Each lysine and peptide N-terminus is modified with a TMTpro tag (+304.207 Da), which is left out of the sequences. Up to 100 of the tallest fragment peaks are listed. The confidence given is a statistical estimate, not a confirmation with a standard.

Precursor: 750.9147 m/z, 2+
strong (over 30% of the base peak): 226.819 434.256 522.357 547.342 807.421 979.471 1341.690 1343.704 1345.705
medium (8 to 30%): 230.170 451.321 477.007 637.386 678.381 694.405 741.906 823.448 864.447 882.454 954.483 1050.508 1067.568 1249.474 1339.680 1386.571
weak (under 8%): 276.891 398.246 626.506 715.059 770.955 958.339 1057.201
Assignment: ELMEGN[Deamidated]AK - 0.99
Mods: deamidation on N6
Formula: C52[13C]14H111N11[15N]4O21S
Calculated monoisotopic mass: 1499.8151 Da
Mass error: -0.2 ppm
Intensity explained: 55%
Measured neutral mass: 1499.815 Da
Fragment matches: b1 = 434.256 | y1 = 451.321 | y2 = 522.357 | b2 = 547.342 | y3 = 637.386 | b3 = 678.381 | y4 = 694.405 | precursor-H2O²⁺ = 741.906 | b4 = 807.421 | y5 = 823.448 | b5 = 864.447 | y6 = 954.483 | b6 = 979.471 | b7 = 1050.508 | y7 = 1067.568

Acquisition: The proteins were cleaved with trypsin. Source instrument: Orbitrap Fusion Lumos.